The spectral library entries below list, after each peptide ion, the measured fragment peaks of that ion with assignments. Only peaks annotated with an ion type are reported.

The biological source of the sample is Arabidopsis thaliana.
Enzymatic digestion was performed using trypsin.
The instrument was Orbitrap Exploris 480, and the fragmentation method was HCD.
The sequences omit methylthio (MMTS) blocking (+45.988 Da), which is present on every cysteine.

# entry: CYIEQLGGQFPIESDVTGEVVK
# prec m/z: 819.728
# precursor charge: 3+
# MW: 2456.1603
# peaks
- 120.081 | 100 "Imm-F"
- 129.103 | 11 "y1-H2O"
- 130.087 | 7 "y1-NH3"
- 136.076 | 12 "Imm-Y"
- 147.113 | 17 "y1"
- 183.150 | 57 "internal PI-CO"
- 186.088 | 10 "internal GQ"
- 211.145 | 27 "internal PI"
- 243.110 | 22 "internal GGQ"
- 243.135 | 15 "internal IE"
- 246.182 | 15 "y2"
- 258.109 | 8 "internal EQ"
- 285.073 | 51 "a2"
- 286.141 | 6 "internal GEV"
- 288.119 | 7 "internal TGE"
- 313.068 | 50 "b2"
- 340.188 | 25 "internal PIE"
- 345.251 | 12 "y3"
- 353.183 | 5 "internal IEQ-H2O"
- 356.194 | 12 "internal QLGG"
- 371.193 | 15 "internal IEQ"
- 387.189 | 8 "internal VTGE"
- 390.177 | 5 "internal GGQF"
- 426.153 | 19 "b3"
- 427.221 | 5 "internal PIES"
- 531.315 | 21 "y5"
- 537.185 | 5 "b4-H2O"
- 542.246 | 11 "internal PIESD"
- 555.195 | 16 "b4"
- 627.836 | 7 "y12-H2O^2"
- 632.363 | 44 "y6"
- 636.840 | 40 "y12^2"
- 641.317 | 5 "internal PIESDV"
- 683.255 | 23 "b5"
- 710.373 | 12 "y13^2"
- 731.431 | 25 "y7"
- 768.344 | 5 "a6"
- 796.338 | 21 "b6"
- 846.461 | 18 "y8"
- 933.491 | 58 "y9"
- 1020.438 | 5 "b9-H2O"
- 1038.439 | 18 "b9"
- 1044.522 | 12 "y10-H2O"
- 1062.535 | 89 "y10"
- 1175.620 | 29 "y11"
- 1185.508 | 21 "b10"
- 1254.661 | 7 "y12-H2O"
- 1272.672 | 83 "y12"
- 1419.738 | 12 "y13"
Match confidence: firm, 99%

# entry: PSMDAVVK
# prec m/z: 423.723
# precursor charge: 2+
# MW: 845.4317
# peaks
- 129.103 | 27 "y1-H2O"
- 130.087 | 29 "y1-NH3"
- 143.118 | 2 "internal AV-CO"
- 147.113 | 49 "y1"
- 157.098 | 36 "a2"
- 167.082 | 7 "b2-H2O"
- 171.114 | 2 "internal AV"
- 185.093 | 25 "b2"
- 187.072 | 2 "internal DA"
- 191.086 | 3 "internal SM-CO"
- 219.081 | 5 "internal SM"
- 228.172 | 5 "y2-H2O"
- 246.182 | 37 "y2"
- 247.076 | 3 "internal MD"
- 286.141 | 12 "internal DAV"
- 298.123 | 6 "b3-H2O"
- 316.134 | 3 "b3"
- 318.113 | 13 "internal MDA"
- 334.108 | 15 "internal SMD"
- 345.251 | 9 "y3"
- 385.210 | 4 "internal DAVV"
- 405.145 | 33 "internal SMDA"
- 413.151 | 4 "b4-H2O"
- 416.288 | 15 "y4"
- 417.182 | 11 "internal MDAV"
- 431.161 | 16 "b4"
- 474.204 | 6 "a5"
- 484.187 | 9 "b5-H2O"
- 502.198 | 30 "b5"
- 531.315 | 13 "y5"
- 573.272 | 10 "a6"
- 583.256 | 4 "b6-H2O"
- 601.267 | 15 "b6"
- 662.356 | 34 "y6"
- 731.380 | 3 "y7-H2O"
- 749.389 | 100 "y7"
Match confidence: firm, 99%